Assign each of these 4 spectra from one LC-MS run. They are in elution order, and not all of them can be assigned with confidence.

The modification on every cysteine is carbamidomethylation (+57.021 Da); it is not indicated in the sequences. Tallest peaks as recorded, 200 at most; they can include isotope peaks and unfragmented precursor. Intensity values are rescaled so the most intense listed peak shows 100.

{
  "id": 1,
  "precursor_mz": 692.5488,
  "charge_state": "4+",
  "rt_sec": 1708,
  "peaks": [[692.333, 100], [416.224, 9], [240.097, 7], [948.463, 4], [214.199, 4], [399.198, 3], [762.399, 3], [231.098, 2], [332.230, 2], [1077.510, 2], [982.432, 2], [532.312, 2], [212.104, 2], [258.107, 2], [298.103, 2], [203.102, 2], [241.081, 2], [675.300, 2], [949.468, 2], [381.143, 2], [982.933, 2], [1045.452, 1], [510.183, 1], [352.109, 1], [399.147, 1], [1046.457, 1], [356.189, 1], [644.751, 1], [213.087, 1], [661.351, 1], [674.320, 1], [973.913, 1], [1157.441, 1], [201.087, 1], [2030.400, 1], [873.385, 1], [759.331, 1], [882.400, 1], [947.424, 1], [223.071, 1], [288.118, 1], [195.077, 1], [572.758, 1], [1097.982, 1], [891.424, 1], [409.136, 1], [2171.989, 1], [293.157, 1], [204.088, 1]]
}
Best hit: EQEGETEAEGKEDEQEGETEAEGKK as its M+1 isotope (probable, 90%)
Labelled peaks:
ion	m/z
b2-H2O	240.097
y9	948.463
y7	762.399
y3	332.230
y10	1077.510
y18++	982.432
y5	532.312
b2	258.107
b2-NH3	241.081
y9 isotope	949.468
y18++ isotope	982.933
y6	661.351
y18-NH3++	973.913
y16-H2O++	873.385
y16++	882.400
internal GET	288.118
y8	891.424

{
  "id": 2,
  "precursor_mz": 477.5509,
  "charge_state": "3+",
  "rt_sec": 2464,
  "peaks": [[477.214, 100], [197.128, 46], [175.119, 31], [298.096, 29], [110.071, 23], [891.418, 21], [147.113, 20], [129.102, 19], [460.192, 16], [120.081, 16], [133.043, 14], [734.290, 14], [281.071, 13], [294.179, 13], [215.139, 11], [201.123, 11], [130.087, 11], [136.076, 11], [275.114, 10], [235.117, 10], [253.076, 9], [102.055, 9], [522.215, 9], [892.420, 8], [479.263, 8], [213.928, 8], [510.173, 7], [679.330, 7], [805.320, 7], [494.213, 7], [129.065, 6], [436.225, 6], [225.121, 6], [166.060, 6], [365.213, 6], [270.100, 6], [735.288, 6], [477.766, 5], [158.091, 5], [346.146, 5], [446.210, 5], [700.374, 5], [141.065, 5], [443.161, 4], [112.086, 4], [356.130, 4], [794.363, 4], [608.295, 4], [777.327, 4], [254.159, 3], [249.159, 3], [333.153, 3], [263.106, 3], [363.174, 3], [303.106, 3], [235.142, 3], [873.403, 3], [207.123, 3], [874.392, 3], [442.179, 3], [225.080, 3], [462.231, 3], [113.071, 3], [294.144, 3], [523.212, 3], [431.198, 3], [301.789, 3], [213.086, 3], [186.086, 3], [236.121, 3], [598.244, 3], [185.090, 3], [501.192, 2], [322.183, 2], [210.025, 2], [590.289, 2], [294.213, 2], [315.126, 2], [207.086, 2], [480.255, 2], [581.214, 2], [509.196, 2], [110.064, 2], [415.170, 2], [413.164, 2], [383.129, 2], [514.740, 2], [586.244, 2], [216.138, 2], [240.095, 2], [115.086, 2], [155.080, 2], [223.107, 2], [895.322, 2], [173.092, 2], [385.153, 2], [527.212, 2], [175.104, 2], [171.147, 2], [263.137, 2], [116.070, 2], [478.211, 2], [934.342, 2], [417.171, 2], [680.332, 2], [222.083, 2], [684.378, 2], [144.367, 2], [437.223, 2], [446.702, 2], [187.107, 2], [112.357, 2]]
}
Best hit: ELCHPDAENAFK (secure, 99%)
Labelled peaks:
ion	m/z
imm. H	110.071
y8	891.418
y1	147.113
y1-H2O	129.102
imm. F	120.081
imm. C(cam)	133.043
b6-H2O	734.290
y2	294.179
a2	215.139
y1-NH3	130.087
a1	102.055
b4-H2O	522.215
y8 isotope	892.420
y4	479.263
internal CHPD	510.173
y6	679.330
b7-H2O	805.320
b2-H2O	225.121
y3	365.213
b6-H2O isotope	735.288
y8++	446.210
y7	794.363
y5	608.295
y7-NH3	777.327
internal NAF	333.153
y8-H2O	873.403
y8-NH3	874.392
y4-NH3	462.231
internal PDAENA	598.244
y5-H2O	590.289
internal AEN	315.126
internal PDAE	413.164
y9++	514.740
y10-NH3++	586.244
b3-H2O	385.153
y6 isotope	680.332

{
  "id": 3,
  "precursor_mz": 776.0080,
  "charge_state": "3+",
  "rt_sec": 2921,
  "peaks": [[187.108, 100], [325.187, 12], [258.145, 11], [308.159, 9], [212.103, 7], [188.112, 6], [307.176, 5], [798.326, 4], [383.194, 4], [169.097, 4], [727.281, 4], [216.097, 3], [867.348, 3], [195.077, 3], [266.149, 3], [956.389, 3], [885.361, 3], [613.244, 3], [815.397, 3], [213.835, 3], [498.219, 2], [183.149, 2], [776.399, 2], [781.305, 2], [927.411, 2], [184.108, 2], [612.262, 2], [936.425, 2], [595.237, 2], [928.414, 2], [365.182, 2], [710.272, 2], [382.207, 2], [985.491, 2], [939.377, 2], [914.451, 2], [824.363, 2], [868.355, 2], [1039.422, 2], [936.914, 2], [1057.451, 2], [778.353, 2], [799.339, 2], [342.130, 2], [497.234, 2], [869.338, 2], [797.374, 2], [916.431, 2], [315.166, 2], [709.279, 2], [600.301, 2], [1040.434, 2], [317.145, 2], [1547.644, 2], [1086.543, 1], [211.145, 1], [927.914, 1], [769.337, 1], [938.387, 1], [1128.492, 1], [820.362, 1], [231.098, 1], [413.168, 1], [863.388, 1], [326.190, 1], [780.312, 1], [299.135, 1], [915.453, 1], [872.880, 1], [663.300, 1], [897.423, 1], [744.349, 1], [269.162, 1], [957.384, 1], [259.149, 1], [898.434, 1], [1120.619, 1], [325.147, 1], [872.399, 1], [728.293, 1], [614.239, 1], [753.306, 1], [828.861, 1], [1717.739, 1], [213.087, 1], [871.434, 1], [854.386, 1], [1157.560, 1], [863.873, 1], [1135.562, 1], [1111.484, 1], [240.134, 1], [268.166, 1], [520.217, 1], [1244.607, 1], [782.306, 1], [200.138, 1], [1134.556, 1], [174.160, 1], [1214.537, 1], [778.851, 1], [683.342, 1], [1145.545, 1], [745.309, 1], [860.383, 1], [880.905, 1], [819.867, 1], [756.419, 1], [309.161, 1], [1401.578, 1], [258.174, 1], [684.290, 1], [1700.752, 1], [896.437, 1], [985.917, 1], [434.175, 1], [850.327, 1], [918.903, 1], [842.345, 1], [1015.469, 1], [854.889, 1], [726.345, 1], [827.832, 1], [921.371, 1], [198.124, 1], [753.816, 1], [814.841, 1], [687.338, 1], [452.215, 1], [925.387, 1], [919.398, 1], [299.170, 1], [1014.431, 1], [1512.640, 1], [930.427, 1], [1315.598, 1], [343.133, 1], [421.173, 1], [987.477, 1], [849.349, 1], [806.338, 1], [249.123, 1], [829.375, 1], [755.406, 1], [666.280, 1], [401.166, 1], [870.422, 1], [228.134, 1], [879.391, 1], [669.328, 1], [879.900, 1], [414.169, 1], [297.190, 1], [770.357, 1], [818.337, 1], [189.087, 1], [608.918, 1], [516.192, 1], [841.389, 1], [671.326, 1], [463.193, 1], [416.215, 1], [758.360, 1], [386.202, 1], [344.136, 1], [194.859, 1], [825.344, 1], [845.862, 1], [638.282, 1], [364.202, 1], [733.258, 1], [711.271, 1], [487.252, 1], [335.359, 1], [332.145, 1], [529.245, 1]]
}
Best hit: NPLGDDDASATAS[Phospho]KTETSQVAPA (uncertain, 40%); else NPLGDDDASATASKT[Phospho]ETSQVAPA (outside chance, 20%); else NPLGDDDASATASKTET[Phospho]SQVAPA (outside chance, 15%); else NPLGDDDASATASKTETS[Phospho]QVAPA (outside chance, 10%)
Localization is not certain.
Labelled peaks, taking the likeliest candidate:
ion	m/z
y2	187.108
b3	325.187
y3	258.145
b3-NH3	308.159
b2	212.103
y2 isotope	188.112
b3-H2O	307.176
b8	798.326
internal PLGD	383.194
y2-H2O	169.097
b7	727.281
internal SQ	216.097
b9-H2O	867.348
b2-NH3	195.077
b10	956.389
b9	885.361
internal PLGDDD	613.244
internal PLGDD	498.219
internal PL-CO	183.149
b8-NH3	781.305
a2	184.108
b6	612.262
b19-H3PO4++	936.425
b6-NH3	595.237
b4-NH3	365.182
b7-NH3	710.272
b4	382.207
b10-NH3	939.377
b9-H2O isotope	868.355
b11-H2O	1039.422
b11	1057.451
b16-H3PO4++	778.353
b5	497.234
b17-NH3++	869.338
internal SQV	315.166
b7-H2O	709.279
b11-H2O isotope	1040.434
internal TSQ	317.145
internal PL	211.145
b10-H2O	938.387
b12	1128.492
internal TE	231.098
b3 isotope	326.190
b8-H2O	780.312
internal TSQ-H2O	299.135
b14-H3PO4++	663.300
b10 isotope	957.384
y3 isotope	259.149
b18-H3PO4++	872.399
b17-H3PO4++	828.861
internal TE-H2O	213.087
y3-H2O	240.134
internal PLG	268.166
b8-NH3 isotope	782.306
internal QV-CO	200.138
b16-H3PO4++ isotope	778.851
b3-NH3 isotope	309.161
b18++	921.371
internal QVA	299.170
internal LGDD	401.166
internal QV	228.134
a3	297.190
b16-H2O++	818.337
internal TS	189.087
internal TSQV	416.215
internal SQVA	386.202
b4-H2O	364.202
b7-NH3 isotope	711.271
internal TET	332.145

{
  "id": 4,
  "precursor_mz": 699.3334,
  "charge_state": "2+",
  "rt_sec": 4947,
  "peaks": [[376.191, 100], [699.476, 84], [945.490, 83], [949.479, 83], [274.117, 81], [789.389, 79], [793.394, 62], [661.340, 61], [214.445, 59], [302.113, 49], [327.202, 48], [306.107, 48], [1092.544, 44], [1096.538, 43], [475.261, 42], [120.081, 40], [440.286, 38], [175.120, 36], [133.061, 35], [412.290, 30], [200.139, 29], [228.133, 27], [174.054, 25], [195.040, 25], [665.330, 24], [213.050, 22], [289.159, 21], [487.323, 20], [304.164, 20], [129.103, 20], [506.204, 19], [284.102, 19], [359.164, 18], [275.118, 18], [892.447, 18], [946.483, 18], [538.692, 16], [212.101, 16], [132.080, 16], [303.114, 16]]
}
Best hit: DWFGVQW[Trp->Kynurenin]VSNR (favoured, 80%)
Labelled peaks:
ion	m/z
y3	376.191
y8	949.479
a2	274.117
y6	793.394
b2	302.113
y9	1096.538
y4	475.261
imm. F	120.081
y1	175.120
internal VQ-CO	200.139
internal VQ	228.133
y5	665.330
y2	289.159
internal FGV	304.164
b4	506.204
b2-H2O	284.102
y3-NH3	359.164
a2 isotope	275.118
y7	892.447
b2 isotope	303.114

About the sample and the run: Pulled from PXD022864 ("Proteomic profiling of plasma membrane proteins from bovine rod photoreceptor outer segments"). The study's record names Bos taurus and Mus musculus. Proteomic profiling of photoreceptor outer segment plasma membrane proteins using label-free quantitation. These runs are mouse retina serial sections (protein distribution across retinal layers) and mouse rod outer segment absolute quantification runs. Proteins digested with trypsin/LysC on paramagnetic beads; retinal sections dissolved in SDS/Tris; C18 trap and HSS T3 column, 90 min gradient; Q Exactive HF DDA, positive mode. Sample conditions: material: retina serial section; section number: 1. Protein cleavage by trypsin. Instrument = Q Exactive HF; fragmentation = HCD.